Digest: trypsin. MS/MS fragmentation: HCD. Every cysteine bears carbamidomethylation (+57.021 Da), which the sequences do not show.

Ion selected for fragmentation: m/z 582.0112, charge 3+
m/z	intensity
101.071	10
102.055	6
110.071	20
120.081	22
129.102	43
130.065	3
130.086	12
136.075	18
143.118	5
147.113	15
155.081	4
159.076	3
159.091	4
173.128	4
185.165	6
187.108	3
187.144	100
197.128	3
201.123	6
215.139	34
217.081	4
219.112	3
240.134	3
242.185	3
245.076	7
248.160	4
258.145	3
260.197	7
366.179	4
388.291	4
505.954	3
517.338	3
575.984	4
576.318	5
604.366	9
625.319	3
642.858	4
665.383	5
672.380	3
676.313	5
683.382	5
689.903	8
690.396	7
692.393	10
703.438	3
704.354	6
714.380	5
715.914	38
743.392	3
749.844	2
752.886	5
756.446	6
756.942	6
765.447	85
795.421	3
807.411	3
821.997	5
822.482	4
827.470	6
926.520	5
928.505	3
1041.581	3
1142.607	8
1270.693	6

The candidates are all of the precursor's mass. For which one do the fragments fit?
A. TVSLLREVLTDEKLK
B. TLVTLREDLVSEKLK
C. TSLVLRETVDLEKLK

B fits best.

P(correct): 0.99
Annotated peaks: 102.06 (imm. E); 129.10 (y1-H2O); 130.09 (y1-NH3); 147.11 (y1); 173.13 (internal VT-CO); 187.11 (internal VS); 187.14 (a2); 197.13 (b2-H2O); 201.12 (internal VT); 215.14 (b2); 217.08 (internal SE); 240.13 (internal EK-H2O); 242.19 (y2-H2O); 245.08 (internal ED); 258.15 (internal EK); 260.20 (y2); 388.29 (y3); 517.34 (y4); 604.37 (y5); 665.38 (y11^2); 703.44 (y6); 715.91 (y12^2); 756.45 (y13-H2O^2); 756.94 (y13-NH3^2); 765.45 (y13^2); 822.00 (y14^2); 928.51 (b8)